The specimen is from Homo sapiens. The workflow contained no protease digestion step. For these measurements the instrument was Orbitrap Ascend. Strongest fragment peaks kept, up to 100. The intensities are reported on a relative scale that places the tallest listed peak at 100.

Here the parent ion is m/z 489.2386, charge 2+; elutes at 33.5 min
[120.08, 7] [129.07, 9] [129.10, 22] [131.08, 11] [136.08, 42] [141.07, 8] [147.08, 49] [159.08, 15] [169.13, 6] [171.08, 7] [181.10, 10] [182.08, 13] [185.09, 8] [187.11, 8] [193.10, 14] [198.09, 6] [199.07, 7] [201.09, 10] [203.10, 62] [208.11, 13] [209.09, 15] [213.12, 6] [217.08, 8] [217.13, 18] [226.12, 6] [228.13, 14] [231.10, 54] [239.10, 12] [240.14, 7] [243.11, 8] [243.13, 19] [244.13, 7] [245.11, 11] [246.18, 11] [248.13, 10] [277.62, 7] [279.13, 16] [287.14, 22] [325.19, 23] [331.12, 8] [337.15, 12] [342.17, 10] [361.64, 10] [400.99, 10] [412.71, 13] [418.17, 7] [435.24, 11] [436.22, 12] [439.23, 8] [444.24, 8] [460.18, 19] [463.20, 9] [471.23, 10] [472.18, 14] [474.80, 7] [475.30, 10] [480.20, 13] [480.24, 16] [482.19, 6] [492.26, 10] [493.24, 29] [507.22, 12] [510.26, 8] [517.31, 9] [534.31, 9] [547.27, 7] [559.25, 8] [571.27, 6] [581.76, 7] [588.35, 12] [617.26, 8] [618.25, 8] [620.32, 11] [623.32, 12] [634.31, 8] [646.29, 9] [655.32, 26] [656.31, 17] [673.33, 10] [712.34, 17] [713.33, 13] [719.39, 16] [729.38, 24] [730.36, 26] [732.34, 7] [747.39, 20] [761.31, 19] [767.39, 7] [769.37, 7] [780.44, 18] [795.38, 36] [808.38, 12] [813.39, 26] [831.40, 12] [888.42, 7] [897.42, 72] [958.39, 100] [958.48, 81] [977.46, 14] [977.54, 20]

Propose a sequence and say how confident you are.
1. QPVQGYGTGA - 0.99

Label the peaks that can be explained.
y2: 147.08
y3: 248.13
b2: 226.12
b3: 325.19
b5: 510.26
b6: 673.33
b7: 730.36
b8: 831.40
b9: 888.42
y2-H2O: 129.07
y4-H2O: 287.14
y6-H2O: 507.22
b2-H2O: 208.11
b2-NH3: 209.09
b4-H2O: 435.24
b4-NH3: 436.22
b5-H2O: 492.26
b5-NH3: 493.24
b6-H2O: 655.32
b6-NH3: 656.31
b7-H2O: 712.34
b7-NH3: 713.33
b8-H2O: 813.39
p: 977.46
imm. Y: 136.08

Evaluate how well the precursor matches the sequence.
The theoretical m/z is 489.2380, which gives an error of +1.3 ppm.